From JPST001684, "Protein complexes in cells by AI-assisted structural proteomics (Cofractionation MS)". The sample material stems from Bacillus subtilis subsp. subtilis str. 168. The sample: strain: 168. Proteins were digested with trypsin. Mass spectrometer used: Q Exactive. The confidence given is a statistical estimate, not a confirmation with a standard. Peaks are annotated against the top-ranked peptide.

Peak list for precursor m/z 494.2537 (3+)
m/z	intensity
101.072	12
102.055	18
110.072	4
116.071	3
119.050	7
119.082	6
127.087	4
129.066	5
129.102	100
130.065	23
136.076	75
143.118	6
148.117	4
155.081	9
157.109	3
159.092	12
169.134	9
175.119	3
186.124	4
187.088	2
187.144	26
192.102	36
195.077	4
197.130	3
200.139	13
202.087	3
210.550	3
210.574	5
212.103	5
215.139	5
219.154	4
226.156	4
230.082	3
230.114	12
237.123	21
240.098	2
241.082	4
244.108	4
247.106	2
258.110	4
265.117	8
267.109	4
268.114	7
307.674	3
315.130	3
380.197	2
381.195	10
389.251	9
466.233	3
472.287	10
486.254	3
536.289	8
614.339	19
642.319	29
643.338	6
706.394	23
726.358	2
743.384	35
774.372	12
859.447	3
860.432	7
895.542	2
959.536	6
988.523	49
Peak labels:
mz,ion
389.251,y4+
536.289,y5+
706.394,y7+
959.536,y10+
265.117,b2+
129.102,y1-H2O+
472.287,y5-CH4SO+
895.542,y10-CH4SO+
247.106,b2-H2O+
237.123,a2+
315.130,int. QEG
101.072,immonium Q
102.055,immonium E
136.076,immonium Y
Interpretation: YTQEGPVGLM(+15.99)GGKK, probability 90%
Mods: oxidation on M10 | Formula: C64H105N17O21S | Monoisotopic mass: 1479.7392 Da | Mass error: +0.1 ppm | Bonds covered: 5 of 13 | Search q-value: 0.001 | Protein: FMN-dependent NADH:quinone oxidoreductase 1 (azoR1, O35022) | Measured neutral mass: 1479.739 Da